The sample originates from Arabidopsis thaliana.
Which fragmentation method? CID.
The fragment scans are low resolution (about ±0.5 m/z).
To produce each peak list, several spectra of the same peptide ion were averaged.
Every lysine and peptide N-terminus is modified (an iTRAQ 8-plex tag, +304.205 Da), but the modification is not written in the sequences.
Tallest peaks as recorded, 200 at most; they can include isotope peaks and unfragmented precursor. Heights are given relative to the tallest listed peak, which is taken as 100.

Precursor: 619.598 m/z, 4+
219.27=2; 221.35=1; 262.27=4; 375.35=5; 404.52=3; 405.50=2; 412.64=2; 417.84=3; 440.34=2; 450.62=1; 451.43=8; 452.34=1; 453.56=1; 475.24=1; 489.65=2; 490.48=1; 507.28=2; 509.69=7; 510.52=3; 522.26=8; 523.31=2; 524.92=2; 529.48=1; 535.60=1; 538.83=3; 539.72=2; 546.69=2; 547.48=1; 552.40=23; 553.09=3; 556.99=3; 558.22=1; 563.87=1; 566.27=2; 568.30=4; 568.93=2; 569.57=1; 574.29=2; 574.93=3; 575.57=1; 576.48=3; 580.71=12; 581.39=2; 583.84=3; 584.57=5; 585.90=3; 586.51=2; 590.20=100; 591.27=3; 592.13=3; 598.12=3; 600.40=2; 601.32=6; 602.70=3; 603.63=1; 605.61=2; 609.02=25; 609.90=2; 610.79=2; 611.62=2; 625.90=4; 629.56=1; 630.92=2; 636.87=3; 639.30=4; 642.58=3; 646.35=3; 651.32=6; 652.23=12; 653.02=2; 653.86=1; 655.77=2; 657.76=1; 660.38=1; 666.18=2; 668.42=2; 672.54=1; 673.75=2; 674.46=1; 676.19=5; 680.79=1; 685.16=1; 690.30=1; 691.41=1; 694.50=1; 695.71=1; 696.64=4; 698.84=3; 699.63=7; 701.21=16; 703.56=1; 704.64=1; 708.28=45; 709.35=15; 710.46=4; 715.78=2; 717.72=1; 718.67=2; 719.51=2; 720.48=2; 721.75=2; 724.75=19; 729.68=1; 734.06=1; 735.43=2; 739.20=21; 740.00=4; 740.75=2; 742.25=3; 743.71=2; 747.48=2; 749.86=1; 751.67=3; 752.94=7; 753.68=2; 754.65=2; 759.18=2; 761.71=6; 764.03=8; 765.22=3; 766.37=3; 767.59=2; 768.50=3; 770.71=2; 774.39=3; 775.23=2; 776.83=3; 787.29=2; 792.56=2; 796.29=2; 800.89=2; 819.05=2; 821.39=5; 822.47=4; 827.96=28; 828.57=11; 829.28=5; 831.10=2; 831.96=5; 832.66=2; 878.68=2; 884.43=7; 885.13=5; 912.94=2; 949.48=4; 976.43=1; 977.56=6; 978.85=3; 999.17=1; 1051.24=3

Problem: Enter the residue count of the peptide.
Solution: 16 residues in total.

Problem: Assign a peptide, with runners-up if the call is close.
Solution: GLVEKDFEQIGEFLSR
Confidence: confident

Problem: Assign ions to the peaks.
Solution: 522.26 [y4], 651.32 [y5], 708.28 [y6], 821.39 [y7], 949.48 [y8], 827.96 [b9++], 590.20 [b10+++], 523.31 [y4 isotope], 709.35 [y6 isotope]

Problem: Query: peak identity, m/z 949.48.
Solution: The m/z 949.48 peak is y8, meaning the last 8 residues (QIGEFLSR), charge 1+.

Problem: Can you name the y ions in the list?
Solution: y4, y5, y6, y7 and y8.

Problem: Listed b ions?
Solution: b9 and b10.